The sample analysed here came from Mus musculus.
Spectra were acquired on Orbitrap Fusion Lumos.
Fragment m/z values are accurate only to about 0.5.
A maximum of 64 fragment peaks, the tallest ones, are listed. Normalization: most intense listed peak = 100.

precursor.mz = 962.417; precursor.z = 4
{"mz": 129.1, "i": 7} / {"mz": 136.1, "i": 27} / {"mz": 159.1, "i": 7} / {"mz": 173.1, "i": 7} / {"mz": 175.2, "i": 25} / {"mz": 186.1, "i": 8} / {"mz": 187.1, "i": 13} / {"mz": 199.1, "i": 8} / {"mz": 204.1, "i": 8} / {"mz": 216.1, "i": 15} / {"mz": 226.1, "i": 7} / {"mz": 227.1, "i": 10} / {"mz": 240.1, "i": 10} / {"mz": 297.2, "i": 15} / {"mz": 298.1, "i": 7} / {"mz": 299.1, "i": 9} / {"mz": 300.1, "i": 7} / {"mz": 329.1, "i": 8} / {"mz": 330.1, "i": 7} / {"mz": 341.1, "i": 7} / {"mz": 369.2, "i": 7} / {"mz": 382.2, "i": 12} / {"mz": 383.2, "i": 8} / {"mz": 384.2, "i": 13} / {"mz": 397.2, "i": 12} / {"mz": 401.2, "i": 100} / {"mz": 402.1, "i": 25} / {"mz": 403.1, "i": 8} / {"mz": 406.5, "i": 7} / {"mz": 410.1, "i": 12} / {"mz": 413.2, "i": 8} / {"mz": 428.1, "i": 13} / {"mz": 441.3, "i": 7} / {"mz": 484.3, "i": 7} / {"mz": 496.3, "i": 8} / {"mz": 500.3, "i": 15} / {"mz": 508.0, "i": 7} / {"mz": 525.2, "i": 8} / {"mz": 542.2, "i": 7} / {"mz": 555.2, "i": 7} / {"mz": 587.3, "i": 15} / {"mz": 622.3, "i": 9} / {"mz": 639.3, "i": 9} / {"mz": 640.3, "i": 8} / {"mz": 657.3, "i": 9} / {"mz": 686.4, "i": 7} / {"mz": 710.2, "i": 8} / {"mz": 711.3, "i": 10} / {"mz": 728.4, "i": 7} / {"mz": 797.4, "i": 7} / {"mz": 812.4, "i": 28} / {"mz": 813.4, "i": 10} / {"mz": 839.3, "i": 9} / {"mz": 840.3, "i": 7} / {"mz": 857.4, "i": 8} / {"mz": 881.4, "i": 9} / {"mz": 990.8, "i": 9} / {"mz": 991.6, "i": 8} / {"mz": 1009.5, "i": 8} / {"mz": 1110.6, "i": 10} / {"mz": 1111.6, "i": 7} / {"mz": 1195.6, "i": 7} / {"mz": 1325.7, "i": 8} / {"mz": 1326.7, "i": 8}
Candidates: no reliable match
Neutral mass: 3845.639 Da